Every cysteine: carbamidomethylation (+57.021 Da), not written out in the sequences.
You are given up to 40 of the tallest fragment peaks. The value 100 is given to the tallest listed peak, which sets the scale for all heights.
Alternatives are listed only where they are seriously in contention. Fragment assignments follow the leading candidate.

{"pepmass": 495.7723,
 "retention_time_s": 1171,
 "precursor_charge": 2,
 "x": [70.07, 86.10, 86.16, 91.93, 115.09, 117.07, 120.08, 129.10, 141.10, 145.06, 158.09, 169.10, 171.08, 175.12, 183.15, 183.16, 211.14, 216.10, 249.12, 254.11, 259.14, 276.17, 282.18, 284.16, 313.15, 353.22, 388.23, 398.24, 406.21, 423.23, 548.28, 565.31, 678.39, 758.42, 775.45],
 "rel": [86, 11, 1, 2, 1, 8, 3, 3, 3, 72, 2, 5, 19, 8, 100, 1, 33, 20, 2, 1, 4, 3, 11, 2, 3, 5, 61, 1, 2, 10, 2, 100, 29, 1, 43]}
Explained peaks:
- y1 +R, 175.12
- y2 +T, 276.17
- y3 +F, 423.23
- y5 +AA, 565.31
- y6 +I, 678.39
- y7 +P, 775.45
- y7++, 388.23
- b2 +SG, 145.06
- b3 +A, 216.10
- b4 +P, 313.15
- y1-NH3, 158.09
- y2-NH3, 259.14
- y3-NH3, 406.21
- y5-NH3, 548.28
- y7-NH3, 758.42
- a2, 117.07
- internal-AP-CO, 141.10
- internal-AP, 169.10
- internal-PI-CO, 183.15
- internal-PI, 211.14
- internal-FT, 249.12
- internal-API, 282.18
- internal-APIA, 353.22
- Imm-P, 70.07
- Imm-L/I, 86.10
- Imm-F, 120.08
Candidate: SGAPIAAFTR
Estimated probability: 99%
Next best: none close
Mods: none
Molecular formula: C44H71N13O13
Monoisotopic mass: 989.5294 Da
Matched intensity: 95%
Cleavages seen: 7 of 9
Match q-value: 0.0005
Protein: Pyruvate/ketoisovalerate oxidoreductases common subunit gamma (COPRO5265_1199, B5Y9R0)
Location: 46-55
Species: Coprothermobacter proteolyticus
Observed mass: 989.530 Da

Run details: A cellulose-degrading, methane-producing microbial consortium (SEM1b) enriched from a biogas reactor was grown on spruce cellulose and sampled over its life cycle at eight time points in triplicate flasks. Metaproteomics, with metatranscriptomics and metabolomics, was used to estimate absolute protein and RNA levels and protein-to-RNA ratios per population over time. Sample conditions: organism: SEM1b microbial consortium (Ruminiclostridium thermocellum, Coprothermobacter proteolyticus, Methanothermobacter thermautotrophicus and others); material: cells from culture; medium: spruce cellulose medium; time: 13 h. Digestion enzyme: trypsin. Fragmentation was carried out by HCD, with Q Exactive as the instrument.